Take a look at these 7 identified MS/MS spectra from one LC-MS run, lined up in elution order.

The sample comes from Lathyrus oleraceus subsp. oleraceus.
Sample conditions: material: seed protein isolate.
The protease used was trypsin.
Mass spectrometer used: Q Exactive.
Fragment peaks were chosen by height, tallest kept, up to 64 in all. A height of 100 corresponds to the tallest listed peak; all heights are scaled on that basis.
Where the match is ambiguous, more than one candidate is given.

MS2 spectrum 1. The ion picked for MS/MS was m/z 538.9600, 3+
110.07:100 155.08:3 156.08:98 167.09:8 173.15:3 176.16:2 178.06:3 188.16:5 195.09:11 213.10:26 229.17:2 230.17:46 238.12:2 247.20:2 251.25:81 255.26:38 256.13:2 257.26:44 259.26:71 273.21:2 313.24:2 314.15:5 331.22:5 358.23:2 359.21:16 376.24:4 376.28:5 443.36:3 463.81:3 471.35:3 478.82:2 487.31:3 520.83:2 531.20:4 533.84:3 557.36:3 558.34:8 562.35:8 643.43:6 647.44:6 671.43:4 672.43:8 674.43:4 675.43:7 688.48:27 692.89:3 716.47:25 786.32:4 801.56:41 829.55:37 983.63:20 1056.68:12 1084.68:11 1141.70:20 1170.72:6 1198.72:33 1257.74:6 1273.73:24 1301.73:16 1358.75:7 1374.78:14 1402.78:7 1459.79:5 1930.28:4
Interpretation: [+229.1629]-EK[+229.1629]LPGTGGCTGH (confidence 90%)
Explained peaks: imm. H 110.07, internal-PG 155.08, y1 156.08, y2-H2O 195.09, y2 213.10, whole tag 230.17, internal-PGT-H2O 238.12, internal-PGT 256.13, y3 314.15, a1 331.22, b1 359.21, internal-K[+229.1629]L-CO 443.36, b4++ 463.81, internal-K[+229.1629]L 471.35, y6 531.20, b6-H2O++ 533.84, b7-H2O++ 562.35, a2 688.48, b10-H2O++ 692.89, b2 716.47, y9 786.32, a3 801.56, b3 829.55, b5 983.63, a6 1056.68, b6 1084.68, b7 1141.70, a8 1170.72, b8 1198.72, a9 1273.73, b9 1301.73, a10 1374.78, b10 1402.78, b11 1459.79

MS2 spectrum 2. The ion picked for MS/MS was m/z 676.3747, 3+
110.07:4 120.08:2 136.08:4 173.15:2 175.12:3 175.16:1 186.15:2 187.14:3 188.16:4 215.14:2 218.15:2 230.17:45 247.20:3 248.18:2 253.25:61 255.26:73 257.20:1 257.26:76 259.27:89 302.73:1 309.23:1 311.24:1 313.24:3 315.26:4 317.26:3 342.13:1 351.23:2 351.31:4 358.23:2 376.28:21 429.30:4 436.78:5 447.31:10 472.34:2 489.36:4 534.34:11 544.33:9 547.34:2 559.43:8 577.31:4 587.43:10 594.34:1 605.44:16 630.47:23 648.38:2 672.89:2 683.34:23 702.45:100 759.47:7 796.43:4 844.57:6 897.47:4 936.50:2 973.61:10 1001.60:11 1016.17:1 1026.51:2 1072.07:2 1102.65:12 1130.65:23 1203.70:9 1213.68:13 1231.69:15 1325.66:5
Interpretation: [+229.1629]-K[+229.1629]N[+0.9840]GLEETIC[+45.9877]SAK[+229.1629] (confidence 90%)
Explained peaks: whole tag 230.17, y1 376.28, y2-H2O 429.30, b4++ 436.78, y2 447.31, y3 534.34, a1 559.43, b1 587.43, b8++ 672.89, y4 683.34, b2 702.45, b3 759.47, y5 796.43, y6 897.47, a5 973.61, b5 1001.60, y7 1026.51, a6 1102.65, b6 1130.65, a7 1203.70, b7-H2O 1213.68, b7 1231.69, y10 1325.66

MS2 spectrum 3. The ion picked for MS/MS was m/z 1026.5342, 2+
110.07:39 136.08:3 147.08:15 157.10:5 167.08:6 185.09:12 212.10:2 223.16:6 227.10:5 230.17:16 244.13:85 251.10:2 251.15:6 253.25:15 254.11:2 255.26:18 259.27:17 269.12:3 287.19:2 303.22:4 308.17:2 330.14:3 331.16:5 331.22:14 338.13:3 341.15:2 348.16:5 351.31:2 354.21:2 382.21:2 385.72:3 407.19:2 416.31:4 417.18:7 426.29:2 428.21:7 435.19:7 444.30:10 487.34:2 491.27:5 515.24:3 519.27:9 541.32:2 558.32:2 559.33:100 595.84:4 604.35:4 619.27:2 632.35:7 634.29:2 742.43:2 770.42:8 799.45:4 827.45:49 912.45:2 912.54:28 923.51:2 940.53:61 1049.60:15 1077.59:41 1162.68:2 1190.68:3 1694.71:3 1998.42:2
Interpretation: (+229.16)-TIDPNGLHLPSYSPSPQ (confidence 99%)
Error: +0.6 ppm; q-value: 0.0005
Explained peaks: imm. H 110.07, imm. Y 136.08, y1 147.08, internal-PS-CO 157.10, internal-PS-H2O 167.08, internal-PS 185.09, internal-PN 212.10, internal-LH-CO 223.16, y2-NH3 227.10, whole tag 230.17, y2 244.13, internal-SY 251.10, internal-LH 251.15, internal-PNG 269.12, a1 303.22, internal-GLH 308.17, internal-PSY-H2O 330.14, y3 331.16, b1 331.22, internal-SYS 338.13, internal-PSY 348.16, internal-PNGL 382.21, a2 416.31, b2-H2O 426.29, y4 428.21, internal-PSYS 435.19, b2 444.30, y5 515.24, internal-PNGLH 519.27, b3-H2O 541.32, b3 559.33, b9++ 595.84, internal-PSYSPS 619.27, internal-PNGLHL 632.35, a5 742.43, b5 770.42, a6 799.45, b6 827.45, a7 912.54, b7-NH3 923.51, b7 940.53, a8 1049.60, b8 1077.59, a9 1162.68, b9 1190.68

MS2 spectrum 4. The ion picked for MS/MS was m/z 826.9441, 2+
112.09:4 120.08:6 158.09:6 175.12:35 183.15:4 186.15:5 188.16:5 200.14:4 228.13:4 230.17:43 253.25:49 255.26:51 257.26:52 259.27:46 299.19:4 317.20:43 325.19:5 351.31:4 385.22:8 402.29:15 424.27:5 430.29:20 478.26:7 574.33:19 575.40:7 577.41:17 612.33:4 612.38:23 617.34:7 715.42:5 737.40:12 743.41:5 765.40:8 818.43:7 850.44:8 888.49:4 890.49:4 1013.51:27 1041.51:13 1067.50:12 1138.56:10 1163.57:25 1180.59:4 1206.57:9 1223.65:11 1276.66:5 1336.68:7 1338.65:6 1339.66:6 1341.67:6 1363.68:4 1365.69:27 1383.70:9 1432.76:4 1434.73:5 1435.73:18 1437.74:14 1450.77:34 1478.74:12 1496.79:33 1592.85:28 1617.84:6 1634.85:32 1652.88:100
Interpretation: (+229.16)-SLPSEFEPINLR with a sodium ion in place of a proton (+21.982 Da) (unlocalised) (confidence 90%)
Explained peaks: imm. R-NH3 112.09, imm. F 120.08, y1-NH3 158.09, y1 175.12, whole tag 230.17, b1 317.20, internal-PIN 325.19, y3-NH3 385.22, a2 402.29, b2 430.29, y5 612.38, a5 737.40, b5 765.40, parent-NH3++ 818.43, y7 888.49, a7 1013.51, b7 1041.51, b8 1138.56, y10-NH3 1206.57, y11 1336.68, b10 1365.69, parent 1652.88

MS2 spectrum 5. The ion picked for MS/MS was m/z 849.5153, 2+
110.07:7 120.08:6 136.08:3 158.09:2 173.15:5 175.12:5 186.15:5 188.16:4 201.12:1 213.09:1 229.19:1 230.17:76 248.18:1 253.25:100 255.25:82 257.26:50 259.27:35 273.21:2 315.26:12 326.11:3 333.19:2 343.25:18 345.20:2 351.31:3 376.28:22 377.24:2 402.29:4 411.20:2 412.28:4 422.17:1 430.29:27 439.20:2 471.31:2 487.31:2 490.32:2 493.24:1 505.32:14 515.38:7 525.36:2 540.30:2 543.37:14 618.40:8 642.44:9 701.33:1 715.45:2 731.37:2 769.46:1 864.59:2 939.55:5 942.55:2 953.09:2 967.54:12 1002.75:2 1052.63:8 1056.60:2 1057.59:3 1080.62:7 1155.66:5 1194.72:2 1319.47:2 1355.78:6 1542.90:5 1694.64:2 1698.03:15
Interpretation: (+229.16)-LSLVND(-18.01)GGIIEK(+229.16) (confidence 85%); else none of these (confidence 15%)
Error: +1.8 ppm; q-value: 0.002
Explained peaks: whole tag 230.17, a1 315.26, internal-ND(-18.01)GG 326.11, b1 343.25, y1 376.28, a2 402.29, b2-H2O 412.28, b2 430.29, y2-H2O 487.31, y2 505.32, a3 515.38, b3-H2O 525.36, b3 543.37, y3 618.40, b4 642.44, a8 939.55, y7 942.55, b8 967.54, a9 1052.63, b9 1080.62, y9 1155.66, y11 1355.78, parent 1698.03

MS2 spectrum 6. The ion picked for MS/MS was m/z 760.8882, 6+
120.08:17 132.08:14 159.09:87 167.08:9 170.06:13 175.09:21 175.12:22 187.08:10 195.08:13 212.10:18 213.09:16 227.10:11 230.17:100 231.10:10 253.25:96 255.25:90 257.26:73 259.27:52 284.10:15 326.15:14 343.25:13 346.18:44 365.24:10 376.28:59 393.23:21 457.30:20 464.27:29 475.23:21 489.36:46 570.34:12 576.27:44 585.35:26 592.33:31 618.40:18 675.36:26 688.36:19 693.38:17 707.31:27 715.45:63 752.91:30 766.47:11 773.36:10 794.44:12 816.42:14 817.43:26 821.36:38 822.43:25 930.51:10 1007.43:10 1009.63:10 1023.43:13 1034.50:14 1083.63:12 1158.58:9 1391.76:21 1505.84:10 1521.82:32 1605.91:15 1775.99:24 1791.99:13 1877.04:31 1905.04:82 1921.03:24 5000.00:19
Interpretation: [+229.1629]-LNQCQLDNINALEPDHRVESEAGLTETWNPNNPELK[+229.1629] (confidence 90%)
Explained peaks: imm. W 159.09, whole tag 230.17, internal-NPN 326.15, b1 343.25, y1 376.28, internal-HRV 393.23, b2 457.30, y2 489.36, b3 585.35, y3 618.40, b4 688.36, y4 715.45, b5 816.42, b8 1158.58

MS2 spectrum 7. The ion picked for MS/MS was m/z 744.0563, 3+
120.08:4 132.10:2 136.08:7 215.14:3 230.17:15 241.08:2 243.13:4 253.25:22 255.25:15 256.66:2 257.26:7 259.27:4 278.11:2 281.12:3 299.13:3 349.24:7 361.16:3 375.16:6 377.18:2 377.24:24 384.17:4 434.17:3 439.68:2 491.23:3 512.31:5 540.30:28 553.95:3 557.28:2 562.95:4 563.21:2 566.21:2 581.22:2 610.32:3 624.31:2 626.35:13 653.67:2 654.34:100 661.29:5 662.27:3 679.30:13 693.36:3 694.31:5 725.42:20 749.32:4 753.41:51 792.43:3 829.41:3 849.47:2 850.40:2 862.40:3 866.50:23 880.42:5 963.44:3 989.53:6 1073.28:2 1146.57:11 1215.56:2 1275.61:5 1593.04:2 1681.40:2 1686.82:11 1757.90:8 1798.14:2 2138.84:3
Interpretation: (+229.16)-FYNVLIEELPSNVAELL + a calcium ion in place of two protons (+37.947 Da) (site open) (confidence 90%)
Protein's organism: Pisum sativum
Explained peaks: imm. F 120.08, y1 132.10, imm. Y 136.08, internal-EL-CO 215.14, whole tag 230.17, internal-EL 243.13, internal-YN 278.11, internal-PSN-H2O 281.12, internal-PSN 299.13, a1 349.24, internal-YNV 377.18, b1 377.24, a2 512.31, b2 540.30, a3 626.35, b3 654.34, a4 725.42, b4 753.41, b5-NH3 849.47, b5 866.50, b7 1146.57, b8 1275.61, b12 1686.82